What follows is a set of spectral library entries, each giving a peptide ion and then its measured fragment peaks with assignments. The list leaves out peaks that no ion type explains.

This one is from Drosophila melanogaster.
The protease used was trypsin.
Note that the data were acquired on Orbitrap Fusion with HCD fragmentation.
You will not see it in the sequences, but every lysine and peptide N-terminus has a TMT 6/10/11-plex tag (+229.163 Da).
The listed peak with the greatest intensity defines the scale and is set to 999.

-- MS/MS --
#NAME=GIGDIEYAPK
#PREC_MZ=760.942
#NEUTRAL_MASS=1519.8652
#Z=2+
MZ  height  assignment
136.076  59  imm(Y)
230.170  520  whole tag
259.197  45  a1
287.192  222  b1
372.281  168  a2
376.276  166  y1
400.276  127  b2
457.298  61  b3
473.329  999  y2
544.366  201  y3
572.325  747  b4
657.414  26  a5
685.409  124  b5
707.430  121  y4
786.457  81  a6
814.452  412  b6
836.473  77  y5
949.519  70  a7
949.558  72  y6
977.516  260  b7
1020.558  48  a8
1048.553  229  b8
1121.606  42  y8
Est. probability: 99%

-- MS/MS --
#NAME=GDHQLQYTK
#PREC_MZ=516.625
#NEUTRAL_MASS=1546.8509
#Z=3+
MZ  height  assignment
136.076  49  imm(Y)
214.155  39  QL-CO internal
230.171  291  whole tag
242.150  53  QL internal
270.143  191  b3^2
325.167  63  b4-H2O^2
334.172  935  b4^2
375.721  41  y4-H2O^2
376.276  370  y1
390.714  150  b5^2
402.219  681  b2
446.230  55  b6-NH3^2
454.744  51  b6^2
477.324  571  y2
511.284  239  a3
521.268  48  b3-H2O
539.278  999  b3
639.343  77  a4
640.388  645  y3
667.338  238  b4
750.438  59  y4-H2O
751.420  243  y4-NH3
768.447  285  y4
780.422  82  b5
881.531  124  y5
Est. probability: 99%

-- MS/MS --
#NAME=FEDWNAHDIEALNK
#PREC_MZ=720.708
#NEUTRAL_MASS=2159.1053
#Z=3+
MZ  height  assignment
159.092  130  imm(W)
181.109  106  AH-CO internal
209.103  80  AH internal
230.170  841  whole tag
253.093  385  HD internal
324.130  164  AHD internal
376.276  443  y1
377.239  108  b1
473.292  77  y2-NH3
490.319  541  y2
506.281  142  b2
565.267  92  b7^2
603.403  355  y3
614.268  151  b8-NH3^2
621.308  999  b3
622.781  571  b8^2
623.282  673  b8^2 isotope
674.440  456  y4
743.844  70  b10^2
744.346  97  b10^2 isotope
779.394  72  a4
785.473  81  y5-H2O
803.483  373  y5
807.388  359  b4
893.437  147  a5
916.568  232  y6
921.431  763  b5
964.474  190  a6
992.468  657  b6
1031.594  225  y7
Est. probability: 99%

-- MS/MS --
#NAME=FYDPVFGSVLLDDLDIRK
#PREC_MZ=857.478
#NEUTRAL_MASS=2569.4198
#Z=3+
MZ  height  assignment
120.081  224  imm(F)
136.075  62  imm(Y)
169.133  120  PV-CO internal
197.128  89  PV internal
230.170  768  whole tag
323.233  591  y3^2
349.242  125  a1
376.274  322  y1
377.237  274  b1
437.288  145  y5^2
494.801  249  y6^2
540.301  132  b2
628.432  82  y3-NH3
645.459  331  y3
655.327  999  b3
743.459  61  y4-NH3
752.378  109  b4
851.447  241  b5
860.494  72  y13^2
860.996  93  y13^2 isotope
873.570  108  y5
958.553  175  y15^2
959.056  310  y15^2 isotope
988.596  102  y6
998.516  70  b6
1103.623  109  y7
1124.559  65  b8-H2O
1142.569  108  b8
1216.706  113  y8
1329.790  96  y9
1572.907  68  y12
1573.911  93  y12 isotope
Est. probability: 99%

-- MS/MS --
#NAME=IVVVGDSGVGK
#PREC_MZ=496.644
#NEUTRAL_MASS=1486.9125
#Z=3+
MZ  height  assignment
157.097  23  VG internal
230.170  153  whole tag
272.123  30  VGD internal
315.258  43  a1
343.253  125  b1
376.275  112  y1
414.326  21  a2
433.296  999  y2
442.321  283  b2
513.395  38  a3
532.364  115  y3
541.390  589  b3
589.385  119  y4
612.462  16  a4
640.458  244  b4
676.417  36  y5
697.479  87  b5
812.506  152  b6
848.466  22  y7
899.538  52  b7
938.548  62  b8-H2O
956.559  141  b8
Est. probability: 99%